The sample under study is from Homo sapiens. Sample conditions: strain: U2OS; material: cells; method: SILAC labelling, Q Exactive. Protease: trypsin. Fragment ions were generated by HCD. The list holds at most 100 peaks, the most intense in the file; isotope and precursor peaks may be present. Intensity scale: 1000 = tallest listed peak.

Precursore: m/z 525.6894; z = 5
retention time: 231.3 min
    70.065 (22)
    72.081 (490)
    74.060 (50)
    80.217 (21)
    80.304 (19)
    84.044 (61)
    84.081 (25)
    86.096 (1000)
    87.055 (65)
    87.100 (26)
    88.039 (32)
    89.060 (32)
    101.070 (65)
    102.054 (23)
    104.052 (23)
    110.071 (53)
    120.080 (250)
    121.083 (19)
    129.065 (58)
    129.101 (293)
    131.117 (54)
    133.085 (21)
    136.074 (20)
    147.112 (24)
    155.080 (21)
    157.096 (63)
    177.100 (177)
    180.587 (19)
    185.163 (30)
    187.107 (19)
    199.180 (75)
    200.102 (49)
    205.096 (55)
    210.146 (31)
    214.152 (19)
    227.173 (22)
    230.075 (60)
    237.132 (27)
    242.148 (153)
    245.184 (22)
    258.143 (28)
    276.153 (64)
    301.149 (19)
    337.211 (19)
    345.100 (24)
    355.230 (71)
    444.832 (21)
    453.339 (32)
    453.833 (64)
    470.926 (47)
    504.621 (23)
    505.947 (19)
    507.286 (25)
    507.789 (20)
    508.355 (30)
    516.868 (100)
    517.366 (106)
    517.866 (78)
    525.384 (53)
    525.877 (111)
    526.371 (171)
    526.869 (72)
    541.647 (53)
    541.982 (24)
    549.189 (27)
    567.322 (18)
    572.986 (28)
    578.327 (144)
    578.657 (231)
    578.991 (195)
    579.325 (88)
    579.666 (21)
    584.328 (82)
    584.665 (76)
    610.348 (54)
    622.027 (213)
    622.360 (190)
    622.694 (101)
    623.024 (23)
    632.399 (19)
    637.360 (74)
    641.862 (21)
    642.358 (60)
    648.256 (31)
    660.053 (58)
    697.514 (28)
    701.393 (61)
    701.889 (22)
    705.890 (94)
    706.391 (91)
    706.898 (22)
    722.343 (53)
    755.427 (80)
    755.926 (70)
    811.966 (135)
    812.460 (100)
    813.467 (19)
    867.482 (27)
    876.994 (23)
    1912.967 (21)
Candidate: GFNDDVLLQIVHFLLNRPKEEK [firm]
Modified residues: none
Molecular formula: C120H190N32O34
Calculated mass: 2623.4122 Da
Explained intensity: 65%
Organism: Homo sapiens
Observed mass: 2623.411 Da
Residues whose order the peaks leave open: G1-F2, N3-D5, F13-L14, L15-E20
What each peak is: P immonium (70.065) | V immonium (72.081) | y1++ (74.060) | E-H2O immonium (84.044) | K-NH3 immonium (84.081) | L/I immonium (86.096) | N immonium (87.055) | L/I immonium M+1 (87.100) | D immonium (88.039) | Q immonium (101.070) | E immonium (102.054) | H immonium (110.071) | F immonium (120.080) | F immonium M+1 (121.083) | y1-H2O+ (129.101) | y1+ (147.112) | a2+ (177.100) | int. LL-CO (199.180) | b2+ (205.096) | int. LQ-CO (214.152) | int. LL (227.173) | int. ND (230.075) | int. VH (237.132) | int. LQ (242.148) | y2-H2O+ (258.143) | y2+ (276.153) | int. NDD (345.100) | int. LLQ (355.230) | y11+++ (470.926) | y8++ (507.286) | y8++ M+1 (507.789) | y13+++ (541.647) | y13+++ M+1 (541.982) | b5+ (549.189) | y14+++ (584.328) | y14+++ M+1 (584.665) | y15+++ (622.027) | y15+++ M+1 (622.360) | y15+++ M+2 (622.694) | y15+++ M+3 (623.024) | y10++ (637.360) | b6+ (648.256) | y11++ (705.890) | y11++ M+1 (706.391) | y11++ M+2 (706.898) | y12++ (755.427) | y12++ M+1 (755.926) | y13++ (811.966) | y13++ M+1 (812.460) | y14-NH3++ (867.482)